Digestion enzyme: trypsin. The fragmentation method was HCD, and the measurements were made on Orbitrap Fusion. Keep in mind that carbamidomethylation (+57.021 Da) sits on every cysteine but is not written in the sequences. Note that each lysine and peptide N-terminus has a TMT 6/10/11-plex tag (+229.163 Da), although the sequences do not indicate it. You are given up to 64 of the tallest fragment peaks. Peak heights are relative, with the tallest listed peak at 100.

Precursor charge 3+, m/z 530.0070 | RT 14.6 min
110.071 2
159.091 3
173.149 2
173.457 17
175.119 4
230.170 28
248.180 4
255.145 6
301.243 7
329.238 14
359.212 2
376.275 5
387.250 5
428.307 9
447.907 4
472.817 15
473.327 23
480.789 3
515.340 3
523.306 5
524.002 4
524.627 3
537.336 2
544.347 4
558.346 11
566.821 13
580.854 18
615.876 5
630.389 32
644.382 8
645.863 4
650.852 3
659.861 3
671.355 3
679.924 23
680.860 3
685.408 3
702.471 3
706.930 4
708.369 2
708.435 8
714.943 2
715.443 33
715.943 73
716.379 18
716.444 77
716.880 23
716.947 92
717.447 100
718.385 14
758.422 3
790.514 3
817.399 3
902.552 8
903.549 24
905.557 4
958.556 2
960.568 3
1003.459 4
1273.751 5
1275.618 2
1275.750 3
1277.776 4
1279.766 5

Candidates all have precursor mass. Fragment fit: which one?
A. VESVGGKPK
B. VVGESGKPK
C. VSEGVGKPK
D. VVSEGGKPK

D = VVSEGGKPK.

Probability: 99%
Peak annotations:
230.17 tag ion
301.24 a(1)
329.24 b(1)
376.28 y(1)
428.31 b(2)
472.82 y(5)++
473.33 y(2)
515.34 b(3)
524.00 parent-H2O+++
537.34 y(6)++
558.35 b(7)++
580.85 y(7)++
630.39 y(8)++
644.38 b(4)
758.42 b(6)